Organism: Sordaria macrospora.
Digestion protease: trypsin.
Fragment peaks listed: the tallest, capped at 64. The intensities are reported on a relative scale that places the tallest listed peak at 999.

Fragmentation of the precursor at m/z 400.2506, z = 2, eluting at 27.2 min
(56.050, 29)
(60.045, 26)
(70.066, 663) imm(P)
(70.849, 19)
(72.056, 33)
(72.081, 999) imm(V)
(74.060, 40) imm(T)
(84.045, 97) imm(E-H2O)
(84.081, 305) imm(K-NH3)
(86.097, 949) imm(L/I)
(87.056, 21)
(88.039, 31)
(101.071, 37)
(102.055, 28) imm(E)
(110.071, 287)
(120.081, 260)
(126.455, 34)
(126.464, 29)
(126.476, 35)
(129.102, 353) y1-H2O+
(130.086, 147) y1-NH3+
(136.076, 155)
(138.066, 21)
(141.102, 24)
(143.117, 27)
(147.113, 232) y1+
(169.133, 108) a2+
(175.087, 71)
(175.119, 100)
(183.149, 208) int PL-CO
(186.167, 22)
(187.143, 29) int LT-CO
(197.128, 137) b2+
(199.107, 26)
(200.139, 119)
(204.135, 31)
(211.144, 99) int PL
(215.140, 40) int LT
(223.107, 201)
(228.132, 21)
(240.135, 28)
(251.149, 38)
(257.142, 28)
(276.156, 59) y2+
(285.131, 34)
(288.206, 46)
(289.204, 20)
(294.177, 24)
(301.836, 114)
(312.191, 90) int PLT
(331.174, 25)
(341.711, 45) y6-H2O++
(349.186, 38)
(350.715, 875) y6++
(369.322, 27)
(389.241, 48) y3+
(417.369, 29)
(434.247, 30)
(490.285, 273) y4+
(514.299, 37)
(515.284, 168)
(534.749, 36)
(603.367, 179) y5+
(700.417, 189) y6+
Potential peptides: {"VPLTLEK": "99%"}
Mods: none | Chemical formula: C37H66N8O11 | Calculated monoisotopic mass: 798.4851 Da | Mass error: +1.9 ppm | Bonds covered: 6 of 6 | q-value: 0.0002 | From protein: xanthine dehydrogenase (SMACR_04084, A0A8S8ZLZ7) | Residues: 443-449 | Taxon: Sordaria macrospora | Neutral mass: 798.487 Da | Order not shown by the fragments: none